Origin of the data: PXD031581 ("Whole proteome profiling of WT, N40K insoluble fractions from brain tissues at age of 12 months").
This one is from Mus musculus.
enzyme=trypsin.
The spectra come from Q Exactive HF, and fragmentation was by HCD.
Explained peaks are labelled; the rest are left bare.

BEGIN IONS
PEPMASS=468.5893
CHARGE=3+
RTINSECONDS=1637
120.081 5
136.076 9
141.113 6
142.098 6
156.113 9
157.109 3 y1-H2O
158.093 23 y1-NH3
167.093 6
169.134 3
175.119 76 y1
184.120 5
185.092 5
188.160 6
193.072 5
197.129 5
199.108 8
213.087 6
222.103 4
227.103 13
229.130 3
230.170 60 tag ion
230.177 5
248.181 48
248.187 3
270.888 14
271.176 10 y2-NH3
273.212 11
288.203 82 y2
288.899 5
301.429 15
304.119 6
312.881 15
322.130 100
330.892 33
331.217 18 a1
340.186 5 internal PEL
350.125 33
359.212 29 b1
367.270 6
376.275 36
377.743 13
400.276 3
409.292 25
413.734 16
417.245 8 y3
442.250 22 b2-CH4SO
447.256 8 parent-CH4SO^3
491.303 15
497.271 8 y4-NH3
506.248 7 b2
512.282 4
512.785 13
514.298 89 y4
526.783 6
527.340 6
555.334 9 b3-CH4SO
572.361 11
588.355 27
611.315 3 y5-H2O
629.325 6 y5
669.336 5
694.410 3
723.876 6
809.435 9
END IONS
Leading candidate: [TMT6plex]-EM[Oxidation]LRDPELR, 99%
PTMs: a TMT 6/10/11-plex tag on the N-terminus and oxidation on M2
Chemical formula: C56[13C]4H103N16[15N]O19S
Calculated monoisotopic mass: 1402.7441 Da
Mass error: +1.4 ppm
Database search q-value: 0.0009
Organism: Mus musculus
Residues the ladder does not order: L3-R4